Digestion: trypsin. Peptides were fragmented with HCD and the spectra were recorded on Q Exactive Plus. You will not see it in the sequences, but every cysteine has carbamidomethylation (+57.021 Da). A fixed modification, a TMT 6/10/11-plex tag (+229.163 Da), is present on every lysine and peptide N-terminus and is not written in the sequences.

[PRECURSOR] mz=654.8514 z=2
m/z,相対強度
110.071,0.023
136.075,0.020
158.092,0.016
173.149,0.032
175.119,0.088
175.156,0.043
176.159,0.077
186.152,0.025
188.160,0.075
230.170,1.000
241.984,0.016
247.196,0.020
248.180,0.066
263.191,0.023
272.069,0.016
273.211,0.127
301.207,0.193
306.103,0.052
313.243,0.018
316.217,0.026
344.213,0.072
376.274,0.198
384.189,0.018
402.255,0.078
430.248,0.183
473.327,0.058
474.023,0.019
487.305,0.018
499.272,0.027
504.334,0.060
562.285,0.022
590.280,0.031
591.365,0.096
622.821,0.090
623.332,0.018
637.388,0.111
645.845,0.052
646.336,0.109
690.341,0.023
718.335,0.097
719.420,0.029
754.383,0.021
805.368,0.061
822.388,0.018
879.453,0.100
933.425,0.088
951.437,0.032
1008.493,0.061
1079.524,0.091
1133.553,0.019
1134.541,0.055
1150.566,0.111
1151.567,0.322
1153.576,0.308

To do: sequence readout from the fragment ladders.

In neutral form, the 2+ precursor at m/z 654.8514 has a mass of 1307.688 Da.

y series | from C-terminus | start H2O + H+ (19.018):
y1 376.274: +357.256 = K(+229.16)
y2 504.334: +128.060 = Q
y3 591.365: +87.031 = S
y4 719.420: +128.055 = Q
y5 879.453: +160.033 = C(+57.02)
y6 1008.493: +129.040 = E
From the final y ion to the full peptide (MH+): 300.20 = A with the terminal +229.16

b series (read from the N-terminus; start 1.007, a proton):
b1 301.207: +300.200 = A with the terminal +229.16
b2 430.248: +129.041 = E
b3 590.280: +160.032 = C(+57.02)
b4 718.335: +128.055 = Q
b5 805.368: +87.033 = S
b6 933.425: +128.057 = Q
From: last b ion; to: whole peptide (MH+ - H2O); difference: 357.26 = K(+229.16)

With a calculated mass of 1307.691 Da, AECQSQK is the matched peptide.

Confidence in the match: near certain, 99%
Matched peaks:
376.27,y1
504.33,y2
591.37,y3
719.42,y4
879.45,y5
1008.49,y6
301.21,b1
430.25,b2
590.28,b3
718.34,b4
805.37,b5
933.43,b6
487.31,y2-NH3
273.21,a1
402.26,a2
562.29,a3
690.34,a4
645.85,prec-H2O^2
646.34,prec-NH3^2
230.17,cleaved tag